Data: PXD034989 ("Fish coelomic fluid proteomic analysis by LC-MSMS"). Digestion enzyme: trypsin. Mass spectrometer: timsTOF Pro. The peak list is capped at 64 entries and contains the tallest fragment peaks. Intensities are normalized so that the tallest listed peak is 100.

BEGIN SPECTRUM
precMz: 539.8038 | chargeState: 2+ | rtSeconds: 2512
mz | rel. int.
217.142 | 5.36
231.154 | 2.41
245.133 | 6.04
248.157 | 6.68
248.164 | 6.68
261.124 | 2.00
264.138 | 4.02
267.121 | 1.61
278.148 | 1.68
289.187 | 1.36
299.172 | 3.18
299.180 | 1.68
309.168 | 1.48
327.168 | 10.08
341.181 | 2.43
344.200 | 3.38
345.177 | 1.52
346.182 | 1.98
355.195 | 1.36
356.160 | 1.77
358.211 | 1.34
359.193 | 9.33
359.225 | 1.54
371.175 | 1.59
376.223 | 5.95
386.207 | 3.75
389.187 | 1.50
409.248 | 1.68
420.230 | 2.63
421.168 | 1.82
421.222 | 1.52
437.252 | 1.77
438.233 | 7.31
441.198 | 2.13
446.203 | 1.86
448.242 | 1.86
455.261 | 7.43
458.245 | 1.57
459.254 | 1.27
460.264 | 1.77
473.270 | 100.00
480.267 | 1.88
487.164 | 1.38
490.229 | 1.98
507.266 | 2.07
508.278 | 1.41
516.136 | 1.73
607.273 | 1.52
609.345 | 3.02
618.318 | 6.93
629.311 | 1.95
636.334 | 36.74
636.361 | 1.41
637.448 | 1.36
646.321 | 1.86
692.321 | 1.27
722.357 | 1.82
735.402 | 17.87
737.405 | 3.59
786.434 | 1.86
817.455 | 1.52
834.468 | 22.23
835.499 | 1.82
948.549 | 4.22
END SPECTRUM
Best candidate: MLVVYPQTK (prob. 0.99)
Monoisotopic mass: 1077.5893 Da; Precursor error: +3.5 ppm; Share of listed intensity explained: 69%; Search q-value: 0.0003
Interpreted peaks:
245.13 → b(2)
248.16 → y(2)
261.12 → internal YP
327.17 → internal PQT
344.20 → b(3)
358.21 → y(3)-18
359.19 → y(3)-17
376.22 → y(3)
455.26 → y(4)-18
473.27 → y(4)
490.23 → internal YPQT
618.32 → y(5)-18
636.33 → y(5)
735.40 → y(6)
817.46 → y(7)-17
834.47 → y(7)